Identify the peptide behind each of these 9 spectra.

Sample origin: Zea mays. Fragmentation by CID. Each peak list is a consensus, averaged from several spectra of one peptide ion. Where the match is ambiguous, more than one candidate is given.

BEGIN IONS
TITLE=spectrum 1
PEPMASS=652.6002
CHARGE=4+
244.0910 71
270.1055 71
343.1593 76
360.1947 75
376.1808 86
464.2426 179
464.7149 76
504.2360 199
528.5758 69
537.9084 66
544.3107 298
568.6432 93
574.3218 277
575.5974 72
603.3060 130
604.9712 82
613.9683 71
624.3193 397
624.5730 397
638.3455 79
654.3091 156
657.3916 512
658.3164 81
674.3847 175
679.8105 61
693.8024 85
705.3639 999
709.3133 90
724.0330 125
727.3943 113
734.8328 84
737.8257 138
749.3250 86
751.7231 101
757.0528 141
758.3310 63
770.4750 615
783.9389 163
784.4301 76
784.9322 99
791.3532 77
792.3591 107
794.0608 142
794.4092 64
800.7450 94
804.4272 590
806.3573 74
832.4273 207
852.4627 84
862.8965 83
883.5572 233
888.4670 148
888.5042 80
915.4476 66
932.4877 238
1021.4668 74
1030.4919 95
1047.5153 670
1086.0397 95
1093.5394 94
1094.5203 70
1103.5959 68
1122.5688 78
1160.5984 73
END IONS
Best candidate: IPQVEAEHHLNFDGHLLLQQIR 0.99
Calculated mass: 2606.3718 Da
What each peak is:
- 544.31: y4
- 657.39: y5
- 770.48: y6
- 883.56: y7
- 727.39: y12++
- 783.94: y13++
- 852.46: y14++
- 568.64: y14+++
- 724.03: y18+++
- 757.05: y19+++
- 624.32: y21++++
- 638.35: b6
- 862.90: b15++
- 575.60: b15+++
- 1160.60: b20++
- 654.31: internal-PQVEAE
- 624.57: y21++++ isotope
- 784.43: y13++ isotope
- 784.93: y13++ 2nd isotope

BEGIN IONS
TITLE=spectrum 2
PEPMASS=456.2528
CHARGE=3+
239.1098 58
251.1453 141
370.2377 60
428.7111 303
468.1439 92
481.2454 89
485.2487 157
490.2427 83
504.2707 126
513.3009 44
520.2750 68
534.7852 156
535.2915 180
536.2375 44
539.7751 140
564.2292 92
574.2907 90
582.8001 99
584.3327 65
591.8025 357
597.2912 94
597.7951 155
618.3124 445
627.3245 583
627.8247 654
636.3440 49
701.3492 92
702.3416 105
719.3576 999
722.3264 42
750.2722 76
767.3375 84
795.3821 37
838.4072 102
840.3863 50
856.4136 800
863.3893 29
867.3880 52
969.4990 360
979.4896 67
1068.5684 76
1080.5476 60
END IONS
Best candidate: LANVLHTNELSR 0.99
Calculated mass: 1365.7365 Da
What each peak is:
- 504.27: y4
- 618.31: y5
- 719.36: y6
- 856.41: y7
- 428.71: y7++
- 969.50: y8
- 485.25: y8++
- 1068.57: y9
- 534.79: y9++
- 591.80: y10++
- 627.32: y11++
- 701.35: y6-H2O
- 838.41: y7-H2O
- 582.80: y10-H2O++
- 239.11: internal-HT
- 251.15: internal-LH
- 535.29: y9++ isotope
- 627.82: y11++ isotope

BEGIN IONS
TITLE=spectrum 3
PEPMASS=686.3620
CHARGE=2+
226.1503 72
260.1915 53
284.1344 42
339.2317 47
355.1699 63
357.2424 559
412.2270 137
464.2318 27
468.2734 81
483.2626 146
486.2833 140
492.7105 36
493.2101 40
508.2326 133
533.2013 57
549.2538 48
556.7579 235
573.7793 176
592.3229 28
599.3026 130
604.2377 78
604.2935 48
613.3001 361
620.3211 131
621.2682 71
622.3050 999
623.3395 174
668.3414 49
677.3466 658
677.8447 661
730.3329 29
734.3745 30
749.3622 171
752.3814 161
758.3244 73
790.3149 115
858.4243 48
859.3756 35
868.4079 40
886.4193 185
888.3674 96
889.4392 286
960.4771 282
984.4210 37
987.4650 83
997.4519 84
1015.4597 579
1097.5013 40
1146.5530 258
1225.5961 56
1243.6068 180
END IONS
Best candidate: KPWAHEHEPLK 0.99
Calculated mass: 1370.7095 Da
What each peak is:
- 260.19: y2
- 357.24: y3
- 486.28: y4
- 623.34: y5
- 752.38: y6
- 889.44: y7
- 960.48: y8
- 1146.55: y9
- 573.78: y9++
- 1243.61: y10
- 622.31: y10++
- 226.15: b2
- 412.23: b3
- 483.26: b4
- 620.32: b5
- 749.36: b6
- 886.42: b7
- 1015.46: b8
- 508.23: b8++
- 556.76: b9++
- 1225.60: b10
- 613.30: b10++
- 339.23: y3-H2O
- 468.27: y4-H2O
- 734.37: y6-H2O
- 868.41: b7-H2O
- 997.45: b8-H2O
- 604.29: b10-H2O++
- 592.32: a5
- 858.42: a7
- 987.47: a8
- 677.35: p-H2O++
- 677.84: p-NH3++
- 284.13: internal-PW
- 355.17: internal-PWA
- 533.20: internal-HEHE
- 621.27: internal-PWAHE
- 758.32: internal-PWAHEH

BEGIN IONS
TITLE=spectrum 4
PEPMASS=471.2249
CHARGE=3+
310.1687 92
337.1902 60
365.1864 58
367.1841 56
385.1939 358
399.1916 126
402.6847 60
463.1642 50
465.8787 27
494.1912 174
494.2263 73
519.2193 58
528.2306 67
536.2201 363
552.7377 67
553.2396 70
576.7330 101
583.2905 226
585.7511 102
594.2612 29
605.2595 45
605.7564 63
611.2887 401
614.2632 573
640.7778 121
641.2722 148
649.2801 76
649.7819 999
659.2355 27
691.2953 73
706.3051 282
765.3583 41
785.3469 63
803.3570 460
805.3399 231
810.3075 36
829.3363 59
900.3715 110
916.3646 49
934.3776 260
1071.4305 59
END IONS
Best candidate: LAGVHENYEHDK 0.99
Calculated mass: 1410.6528 Da
What each peak is:
- 399.19: y3
- 528.23: y4
- 691.30: y5
- 805.34: y6
- 934.38: y7
- 1071.43: y8
- 536.22: y8++
- 585.75: y9++
- 614.26: y10++
- 649.78: y11++
- 916.36: y7-H2O
- 605.26: y10-H2O++
- 605.76: y10-NH3++
- 640.78: y11-H2O++
- 641.27: y11-NH3++
- 365.19: internal-AGVH

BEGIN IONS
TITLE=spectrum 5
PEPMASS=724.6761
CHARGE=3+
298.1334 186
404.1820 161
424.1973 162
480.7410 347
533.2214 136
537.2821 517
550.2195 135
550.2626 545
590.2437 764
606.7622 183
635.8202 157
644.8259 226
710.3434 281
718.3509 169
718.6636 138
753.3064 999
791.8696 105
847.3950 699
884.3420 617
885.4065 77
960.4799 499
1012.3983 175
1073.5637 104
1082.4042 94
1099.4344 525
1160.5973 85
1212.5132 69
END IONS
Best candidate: HQGAGVPAEILSQMYGEDNR 0.99
Calculated mass: 2171.0066 Da
What each peak is:
- 404.18: y3
- 533.22: y4
- 590.24: y5
- 753.31: y6
- 884.34: y7
- 1012.40: y8
- 1099.43: y9
- 550.22: y9++
- 1212.51: y10
- 606.76: y10++
- 550.26: b6
- 718.35: b8
- 847.40: b9
- 424.20: b9++
- 960.48: b10
- 480.74: b10++
- 1073.56: b11
- 537.28: b11++
- 1160.60: b12
- 644.83: b13++
- 710.34: b14++
- 791.87: b15++
- 1082.40: y9-NH3
- 635.82: b13-H2O++
- 718.66: p-H2O+++
- 298.13: internal-PAE

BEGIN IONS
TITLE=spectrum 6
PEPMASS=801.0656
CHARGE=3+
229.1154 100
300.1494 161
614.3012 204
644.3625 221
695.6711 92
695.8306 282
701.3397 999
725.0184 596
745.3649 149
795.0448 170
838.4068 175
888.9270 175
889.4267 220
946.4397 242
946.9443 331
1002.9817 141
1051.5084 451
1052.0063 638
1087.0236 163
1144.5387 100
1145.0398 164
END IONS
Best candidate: LDAPLDTWVYPDHAYPTTVAR 0.99
Calculated mass: 2400.1750 Da
What each peak is:
- 644.36: y6
- 614.30: y11++
- 695.83: y12++
- 745.36: y13++
- 838.41: y14++
- 888.93: y15++
- 946.44: y16++
- 1002.98: y17++
- 1051.51: y18++
- 701.34: y18+++
- 1087.02: y19++
- 725.02: y19+++
- 1144.54: y20++
- 229.12: b2
- 300.15: b3
- 795.04: p-H2O+++
- 889.43: y15++ isotope
- 946.94: y16++ isotope
- 1052.01: y18++ isotope
- 1145.04: y20++ isotope

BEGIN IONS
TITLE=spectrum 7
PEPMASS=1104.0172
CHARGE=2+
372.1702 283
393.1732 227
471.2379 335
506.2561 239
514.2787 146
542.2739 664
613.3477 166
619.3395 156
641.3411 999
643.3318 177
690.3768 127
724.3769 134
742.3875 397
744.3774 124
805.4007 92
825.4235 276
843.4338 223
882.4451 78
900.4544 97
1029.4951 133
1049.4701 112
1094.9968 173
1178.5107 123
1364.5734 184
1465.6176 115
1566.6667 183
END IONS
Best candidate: LEEVAVTTGEEDEDALLDMK 0.99
Calculated mass: 2206.0199 Da
What each peak is:
- 393.17: y3
- 506.26: y4
- 619.34: y5
- 690.38: y6
- 805.40: y7
- 1049.47: y9
- 1178.51: y10
- 1364.57: y12
- 1465.62: y13
- 1566.67: y14
- 372.17: b3
- 471.24: b4
- 542.27: b5
- 641.34: b6
- 742.39: b7
- 843.43: b8
- 900.45: b9
- 1029.50: b10
- 724.38: b7-H2O
- 825.42: b8-H2O
- 882.45: b9-H2O
- 514.28: a5
- 613.35: a6
- 1095.00: p-H2O++

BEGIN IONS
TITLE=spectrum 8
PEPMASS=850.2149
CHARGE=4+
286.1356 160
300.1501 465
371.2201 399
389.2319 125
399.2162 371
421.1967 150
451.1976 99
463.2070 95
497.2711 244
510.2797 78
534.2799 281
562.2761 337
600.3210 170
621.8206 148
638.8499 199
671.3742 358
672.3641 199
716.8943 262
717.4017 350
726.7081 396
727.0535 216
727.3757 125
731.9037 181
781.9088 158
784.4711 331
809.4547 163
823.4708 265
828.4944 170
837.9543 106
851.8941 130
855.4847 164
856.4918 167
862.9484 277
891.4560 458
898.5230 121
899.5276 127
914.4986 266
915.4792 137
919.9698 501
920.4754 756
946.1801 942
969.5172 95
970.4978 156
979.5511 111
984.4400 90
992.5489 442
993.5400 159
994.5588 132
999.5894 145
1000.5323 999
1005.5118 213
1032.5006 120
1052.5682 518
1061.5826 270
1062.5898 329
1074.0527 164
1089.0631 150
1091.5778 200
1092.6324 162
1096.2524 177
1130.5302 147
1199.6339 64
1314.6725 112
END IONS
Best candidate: IEGVYPVRPPLPAAVGGYEGVGQVHALGPAVTAR 0.90
Calculated mass: 3396.8306 Da
What each peak is:
- 671.37: y7
- 855.48: y9
- 992.55: y10
- 638.85: y13++
- 716.89: y15++
- 862.95: y17++
- 891.46: y18++
- 919.97: y19++
- 1089.06: y23++
- 946.18: y29+++
- 1000.53: y30+++
- 1052.57: y32+++
- 300.15: b3
- 399.22: b4
- 562.28: b5
- 914.50: b8
- 993.54: b9-H2O
- 497.27: b9-H2O++
- 1091.58: b10-NH3
- 371.22: a4
- 534.28: a5
- 286.14: internal-EGV
- 717.40: y15++ isotope
- 856.49: y9 isotope
- 920.48: y19++ isotope
- 994.56: b9-H2O isotope

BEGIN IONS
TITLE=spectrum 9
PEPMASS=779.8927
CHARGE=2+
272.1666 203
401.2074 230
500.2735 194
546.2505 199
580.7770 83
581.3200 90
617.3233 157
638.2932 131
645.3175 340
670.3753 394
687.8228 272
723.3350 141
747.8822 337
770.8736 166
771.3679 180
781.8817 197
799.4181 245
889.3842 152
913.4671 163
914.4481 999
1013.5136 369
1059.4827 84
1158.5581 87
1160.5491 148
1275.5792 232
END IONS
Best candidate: IAVDM(+15.99)VN(+0.98)EGLVEPR 0.99
Calculated mass: 1557.7709 Da
What each peak is:
- 272.17: y2
- 401.21: y3
- 500.27: y4
- 670.38: y6
- 799.42: y7
- 914.45: y8
- 1013.51: y9
- 1160.55: y10
- 580.78: y10++
- 1275.58: y11
- 638.29: y11++
- 687.82: y12++
- 723.34: y13++
- 546.25: b5
- 645.32: b6
- 889.38: b8
- 1059.48: b10
- 1158.56: b11
- 581.32: b6-CH4SO
- 617.32: a6
- 747.88: p-CH4SO++
- 770.87: p-H2O++
- 771.37: p-NH3++